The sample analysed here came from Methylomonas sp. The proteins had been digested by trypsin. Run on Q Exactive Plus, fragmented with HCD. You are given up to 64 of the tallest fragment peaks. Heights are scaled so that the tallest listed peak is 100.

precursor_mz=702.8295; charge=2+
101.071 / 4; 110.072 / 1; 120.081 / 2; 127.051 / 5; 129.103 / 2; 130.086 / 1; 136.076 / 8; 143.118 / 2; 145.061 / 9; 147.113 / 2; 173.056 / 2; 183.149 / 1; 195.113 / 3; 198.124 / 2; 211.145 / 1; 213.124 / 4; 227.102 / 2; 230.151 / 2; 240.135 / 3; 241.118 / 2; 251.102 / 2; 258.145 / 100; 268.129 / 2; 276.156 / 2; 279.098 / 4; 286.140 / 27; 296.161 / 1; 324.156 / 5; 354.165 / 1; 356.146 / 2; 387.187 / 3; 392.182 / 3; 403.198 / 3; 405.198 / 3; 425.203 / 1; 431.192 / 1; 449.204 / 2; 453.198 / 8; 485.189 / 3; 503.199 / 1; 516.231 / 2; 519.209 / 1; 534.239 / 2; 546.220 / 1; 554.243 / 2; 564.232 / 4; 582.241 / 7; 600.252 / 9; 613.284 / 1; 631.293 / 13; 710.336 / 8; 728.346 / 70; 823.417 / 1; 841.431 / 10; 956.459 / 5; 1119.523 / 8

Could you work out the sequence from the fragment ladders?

Precursor at m/z 702.8295 and 2+, hence neutral mass 1403.644 Da.

y series (read from the C-terminus; start 19.018, water plus a proton):
y1 147.113: +128.095 = K
y2 276.156: +129.043 = E
y3 405.198: +129.042 = E
y4 534.239: +129.041 = E
y5 631.293: +97.054 = P
y6 728.346: +97.053 = P
y7 841.431: +113.085 = L/I
y8 956.459: +115.028 = D
y9 1119.523: +163.064 = Y
Delta (MH+ - last y): 285.13 = a gap that fits E + R, or V + W (order open)

b series | from N-terminus | start H+ (1.007):
b1 173.056: +172.049 = D with the terminal +57.02
b2 286.140: +113.084 = L/I
b3 449.204: +163.064 = Y
b4 564.232: +115.028 = D

Peptide match [Carbamidomethyl]-DLYDLPPEEEK; calc. mass 1403.646 Da. The steps do not tell L from I, so the letters chosen there are not shown by the ladders.

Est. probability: 85%
Matched peaks: a2 258.15, y6 728.35, b2 286.14, y5 631.29, y7 841.43, a1 145.06, y6-18 710.34, immonium Y 136.08, y9 1119.52, internal PPEE 453.20, internal PPEEE 582.24, internal PPE 324.16, y8 956.46, b4 564.23, internal YD 279.10, y3-18 387.19, internal PEEE 485.19, internal LYD 392.18, y3 405.20, internal PP 195.11, internal PEE 356.15, y1-18 129.10, b3 449.20, b2-18 268.13, b1 173.06, internal PE 227.10, internal YD-28 251.10, y4 534.24, y2 276.16, y4-18 516.23, y1 147.11, y5-18 613.28, b3-18 431.19, y1-17 130.09, internal LP-28 183.15, b4-18 546.22, internal LP 211.15, y7-18 823.42